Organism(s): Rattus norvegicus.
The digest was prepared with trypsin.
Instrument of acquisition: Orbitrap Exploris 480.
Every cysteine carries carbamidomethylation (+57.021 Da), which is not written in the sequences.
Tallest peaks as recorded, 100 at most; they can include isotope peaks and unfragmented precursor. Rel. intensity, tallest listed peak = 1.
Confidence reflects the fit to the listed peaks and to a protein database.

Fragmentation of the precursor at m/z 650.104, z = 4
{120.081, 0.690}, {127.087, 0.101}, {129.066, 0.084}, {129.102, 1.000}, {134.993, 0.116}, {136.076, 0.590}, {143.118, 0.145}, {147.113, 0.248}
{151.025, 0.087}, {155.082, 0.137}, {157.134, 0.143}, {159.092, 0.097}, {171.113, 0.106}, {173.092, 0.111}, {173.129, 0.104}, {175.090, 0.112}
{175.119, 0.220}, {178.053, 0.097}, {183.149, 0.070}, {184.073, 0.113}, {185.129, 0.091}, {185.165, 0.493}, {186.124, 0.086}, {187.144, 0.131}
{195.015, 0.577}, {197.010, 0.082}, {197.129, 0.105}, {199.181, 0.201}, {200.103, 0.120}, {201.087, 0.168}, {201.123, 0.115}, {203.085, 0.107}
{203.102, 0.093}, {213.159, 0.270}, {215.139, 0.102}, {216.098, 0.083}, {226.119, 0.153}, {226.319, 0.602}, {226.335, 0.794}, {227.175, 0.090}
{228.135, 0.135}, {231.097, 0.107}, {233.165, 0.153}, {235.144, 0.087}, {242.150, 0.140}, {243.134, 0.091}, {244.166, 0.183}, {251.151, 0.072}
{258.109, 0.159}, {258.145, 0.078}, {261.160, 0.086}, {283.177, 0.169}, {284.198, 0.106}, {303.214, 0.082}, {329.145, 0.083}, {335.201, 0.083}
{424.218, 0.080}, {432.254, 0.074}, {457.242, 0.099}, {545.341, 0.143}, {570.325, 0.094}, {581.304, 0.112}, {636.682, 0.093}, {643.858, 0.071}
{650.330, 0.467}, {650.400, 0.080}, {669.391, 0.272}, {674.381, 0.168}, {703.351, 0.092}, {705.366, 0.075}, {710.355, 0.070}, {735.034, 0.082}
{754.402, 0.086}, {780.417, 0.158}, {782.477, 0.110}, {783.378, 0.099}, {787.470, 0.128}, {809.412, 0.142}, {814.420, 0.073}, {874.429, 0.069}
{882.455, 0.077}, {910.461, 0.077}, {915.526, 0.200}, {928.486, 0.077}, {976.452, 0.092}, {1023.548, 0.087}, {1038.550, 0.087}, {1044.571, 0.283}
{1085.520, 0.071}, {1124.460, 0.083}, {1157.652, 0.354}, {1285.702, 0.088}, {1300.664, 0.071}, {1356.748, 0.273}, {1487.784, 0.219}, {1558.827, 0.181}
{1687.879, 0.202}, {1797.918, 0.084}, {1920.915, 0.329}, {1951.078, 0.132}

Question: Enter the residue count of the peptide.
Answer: The peptide is 22 residues long.

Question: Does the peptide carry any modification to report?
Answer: None.

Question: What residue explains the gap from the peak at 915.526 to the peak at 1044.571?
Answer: The residue matching the gap of 129.045 is glutamate (E), residue mass 129.043.

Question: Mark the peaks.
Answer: 129.102 is y1-H2O+; 147.113 is y1+; 185.165 is a2+; 213.159 is b2+; 303.214 is y2+; 329.145 is int(EQA); 335.201 is b6++; 432.254 is y3+; 457.242 is int(KEQA); 545.341 is y4+; 570.325 is y9-H2O++; 669.391 is b6+; 674.381 is y5+; 782.477 is b7+; 787.470 is y6+; 915.526 is y7+; 1044.571 is y8+; 1157.652 is y9+; 1285.702 is y10+; 1356.748 is y11+; 1487.784 is y12+; 1558.827 is y13+; 1687.879 is y14+; 1797.918 is y15-H2O+

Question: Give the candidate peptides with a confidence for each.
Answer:
1. VLKEQALQEAMAQLEQLELERK (confidence 99%)

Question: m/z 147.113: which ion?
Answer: mz=147.113; ion=y1+; description=the last residue (K), charge 1+

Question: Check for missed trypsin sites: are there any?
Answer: The count is 2, after K3 and R21.